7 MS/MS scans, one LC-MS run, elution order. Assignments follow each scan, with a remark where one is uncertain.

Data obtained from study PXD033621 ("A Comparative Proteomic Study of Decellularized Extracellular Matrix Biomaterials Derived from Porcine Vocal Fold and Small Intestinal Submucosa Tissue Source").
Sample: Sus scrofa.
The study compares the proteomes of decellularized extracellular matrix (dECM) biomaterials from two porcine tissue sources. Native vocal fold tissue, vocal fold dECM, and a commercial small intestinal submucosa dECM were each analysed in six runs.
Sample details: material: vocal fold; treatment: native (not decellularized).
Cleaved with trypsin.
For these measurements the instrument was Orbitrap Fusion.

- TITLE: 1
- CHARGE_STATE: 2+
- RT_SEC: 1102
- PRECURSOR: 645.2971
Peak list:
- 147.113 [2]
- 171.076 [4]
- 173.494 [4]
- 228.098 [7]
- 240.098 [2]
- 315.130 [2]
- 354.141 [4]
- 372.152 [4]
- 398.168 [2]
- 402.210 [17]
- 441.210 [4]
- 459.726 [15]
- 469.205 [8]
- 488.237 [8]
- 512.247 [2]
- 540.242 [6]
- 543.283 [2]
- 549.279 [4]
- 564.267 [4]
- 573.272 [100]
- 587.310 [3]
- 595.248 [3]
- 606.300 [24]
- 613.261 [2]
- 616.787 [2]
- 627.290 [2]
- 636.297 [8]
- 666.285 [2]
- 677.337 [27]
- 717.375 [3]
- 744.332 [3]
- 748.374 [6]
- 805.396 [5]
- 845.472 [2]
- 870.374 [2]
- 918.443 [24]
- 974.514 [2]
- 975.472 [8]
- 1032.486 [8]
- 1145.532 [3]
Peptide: GSP[Oxidation]GGP[Oxidation]GAAGFP[Oxidation]GGR
Confidence: 75%
Labelled peaks:
ion	m/z
y(4)	402.210
y(5) +F	549.279
y(6) +G	606.300
y(7) +A	677.337
y(8) +A	748.374
y(9) +G	805.396
y(10) +P[Oxidation]	918.443
y(10)^2	459.726
y(11) +G	975.472
y(11)^2	488.237
y(12) +G	1032.486
y(13) +P[Oxidation]	1145.532
y(13)^2	573.272
y(14)^2 +S	616.787
b(4)	315.130
b(5) +G	372.152
b(8) +P[Oxidation]GA	613.261
b(3)-H2O	240.098
b(5)-H2O	354.141
b(8)-H2O	595.248
b(9)-H2O	666.285
b(11)-H2O	870.374
p-H2O^2	636.297
internal P[Oxidation]G	171.076
internal P[Oxidation]GG	228.098
internal P[Oxidation]GGP[Oxidation]G	398.168
internal P[Oxidation]GGP[Oxidation]GA	469.205

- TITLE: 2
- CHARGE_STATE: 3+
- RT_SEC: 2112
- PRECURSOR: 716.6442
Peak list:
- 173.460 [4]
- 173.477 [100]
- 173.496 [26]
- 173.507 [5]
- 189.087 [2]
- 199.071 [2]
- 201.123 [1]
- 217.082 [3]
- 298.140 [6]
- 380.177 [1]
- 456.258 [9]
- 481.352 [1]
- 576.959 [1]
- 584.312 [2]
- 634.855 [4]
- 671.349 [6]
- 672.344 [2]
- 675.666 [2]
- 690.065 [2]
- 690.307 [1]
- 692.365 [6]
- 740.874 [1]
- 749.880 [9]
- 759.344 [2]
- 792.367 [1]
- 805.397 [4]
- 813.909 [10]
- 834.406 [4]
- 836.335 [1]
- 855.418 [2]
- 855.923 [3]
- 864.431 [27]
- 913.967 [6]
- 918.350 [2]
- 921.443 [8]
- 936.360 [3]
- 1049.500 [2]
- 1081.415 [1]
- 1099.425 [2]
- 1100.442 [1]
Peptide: SGC[Carboxymethyl]VK[Carboxymethyl]DETYQSYSQPSPR
Confidence: 35%
Labelled peaks:
ion	m/z
y(4)	456.258
y(5) +Q	584.312
y(6) +S	671.349
y(7) +Y	834.406
y(8) +S	921.443
y(9) +Q	1049.500
b(8)	936.360
b(9) +Y	1099.425
b(8)-H2O	918.350
b(9)-H2O	1081.415

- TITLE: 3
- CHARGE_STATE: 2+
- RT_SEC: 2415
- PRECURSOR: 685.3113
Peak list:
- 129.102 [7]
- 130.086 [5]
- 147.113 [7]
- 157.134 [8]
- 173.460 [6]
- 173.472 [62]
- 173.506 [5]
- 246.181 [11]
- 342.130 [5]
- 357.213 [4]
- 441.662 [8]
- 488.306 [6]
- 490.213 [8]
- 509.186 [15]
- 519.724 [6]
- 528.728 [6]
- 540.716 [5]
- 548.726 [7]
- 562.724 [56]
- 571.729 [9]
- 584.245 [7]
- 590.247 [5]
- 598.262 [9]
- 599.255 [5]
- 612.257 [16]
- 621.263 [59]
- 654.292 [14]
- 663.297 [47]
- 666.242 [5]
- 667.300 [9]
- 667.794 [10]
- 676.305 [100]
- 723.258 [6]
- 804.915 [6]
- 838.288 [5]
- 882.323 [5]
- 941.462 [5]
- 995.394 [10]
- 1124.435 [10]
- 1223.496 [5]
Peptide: ALEEANTDLEVK with a calcium ion in place of two protons (+37.947 Da); the site is not settled
Confidence: 40%
Labelled peaks:
ion	m/z
y(1) +K	147.113
y(2) +V	246.181
y(4) +LE	488.306
b(6)	666.242
b(8) +TD	882.323
b(9) +L	995.394
b(10) +E	1124.435
b(11) +V	1223.496
y(1)-H2O	129.102
y(1)-NH3	130.086
y(3)-H2O	357.213
y(10)-H2O^2	584.245
a(2)	157.134
p-H2O^2	676.305

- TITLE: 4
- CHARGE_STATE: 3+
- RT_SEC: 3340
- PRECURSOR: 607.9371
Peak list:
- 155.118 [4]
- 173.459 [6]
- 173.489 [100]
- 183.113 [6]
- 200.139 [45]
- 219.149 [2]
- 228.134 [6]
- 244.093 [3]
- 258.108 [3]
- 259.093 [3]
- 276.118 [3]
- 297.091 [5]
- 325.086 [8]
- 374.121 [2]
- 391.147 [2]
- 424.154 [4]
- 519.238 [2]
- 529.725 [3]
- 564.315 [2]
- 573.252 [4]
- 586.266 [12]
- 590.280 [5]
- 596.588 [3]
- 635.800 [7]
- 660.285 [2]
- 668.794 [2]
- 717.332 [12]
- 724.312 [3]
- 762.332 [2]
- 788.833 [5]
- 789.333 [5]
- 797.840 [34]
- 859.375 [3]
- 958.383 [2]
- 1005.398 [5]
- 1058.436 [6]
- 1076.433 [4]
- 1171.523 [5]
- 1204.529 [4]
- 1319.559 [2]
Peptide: no peptide assigned

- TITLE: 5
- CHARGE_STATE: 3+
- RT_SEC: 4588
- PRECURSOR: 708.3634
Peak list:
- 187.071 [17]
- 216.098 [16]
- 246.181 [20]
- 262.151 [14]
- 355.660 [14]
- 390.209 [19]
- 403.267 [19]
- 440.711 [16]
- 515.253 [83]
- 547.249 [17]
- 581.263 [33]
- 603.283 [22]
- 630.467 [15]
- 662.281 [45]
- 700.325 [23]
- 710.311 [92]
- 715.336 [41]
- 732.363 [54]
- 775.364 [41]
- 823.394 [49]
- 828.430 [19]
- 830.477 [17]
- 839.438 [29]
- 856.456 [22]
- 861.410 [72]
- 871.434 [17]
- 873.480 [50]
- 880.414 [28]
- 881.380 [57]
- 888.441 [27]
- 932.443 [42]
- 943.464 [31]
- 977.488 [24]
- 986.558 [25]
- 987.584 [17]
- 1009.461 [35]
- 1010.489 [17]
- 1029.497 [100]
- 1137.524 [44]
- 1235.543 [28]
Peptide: no confident match

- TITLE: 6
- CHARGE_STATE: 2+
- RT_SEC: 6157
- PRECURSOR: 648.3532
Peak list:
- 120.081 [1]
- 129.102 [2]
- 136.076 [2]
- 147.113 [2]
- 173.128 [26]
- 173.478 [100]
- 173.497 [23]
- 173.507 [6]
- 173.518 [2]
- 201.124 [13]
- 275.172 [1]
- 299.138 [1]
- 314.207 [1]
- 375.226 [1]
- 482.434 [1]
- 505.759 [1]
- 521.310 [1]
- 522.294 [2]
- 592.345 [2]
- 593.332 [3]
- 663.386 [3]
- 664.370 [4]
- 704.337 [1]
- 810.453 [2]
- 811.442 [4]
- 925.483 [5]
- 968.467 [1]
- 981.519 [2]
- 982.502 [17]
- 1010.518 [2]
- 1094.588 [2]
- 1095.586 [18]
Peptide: TVLGN[Deamidated]FAAFVQK
Confidence: 60%
Next best: TVLGNFAAFVQ[Deamidated]K - 25%
These differ only in where the modification sits.
Labelled peaks, taking the likeliest candidate:
ion	m/z
y(1) +K	147.113
y(2) +Q	275.172
y(4) +FV	521.310
y(5) +A	592.345
y(6) +A	663.386
y(7) +F	810.453
y(8) +N[Deamidated]	925.483
y(9) +G	982.502
y(10) +L	1095.586
b(2) +TV	201.124
b(3) +L	314.207
y(1)-H2O	129.102
a(2)	173.128
imm(F)	120.081

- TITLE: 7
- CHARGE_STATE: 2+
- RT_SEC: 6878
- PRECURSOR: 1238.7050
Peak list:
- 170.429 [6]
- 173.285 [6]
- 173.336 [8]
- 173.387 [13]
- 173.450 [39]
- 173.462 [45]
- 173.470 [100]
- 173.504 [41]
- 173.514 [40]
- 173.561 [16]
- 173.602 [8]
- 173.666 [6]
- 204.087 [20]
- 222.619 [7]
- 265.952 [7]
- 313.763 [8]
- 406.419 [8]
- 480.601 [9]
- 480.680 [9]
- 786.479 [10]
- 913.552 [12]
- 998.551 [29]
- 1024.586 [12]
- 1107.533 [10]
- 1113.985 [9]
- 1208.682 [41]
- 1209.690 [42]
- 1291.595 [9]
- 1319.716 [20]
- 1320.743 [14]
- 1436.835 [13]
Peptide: VTSASILQLQVQPLPN[Deamidated]GQELLVK
Confidence: 55%
Labelled peaks:
ion	m/z
y(7)	786.479
y(9) +PN[Deamidated]	998.551
y(11) +PL	1208.682
b(9)	913.552
y(12)-NH3	1319.716
b(10)-NH3	1024.586
y(11) iso1	1209.690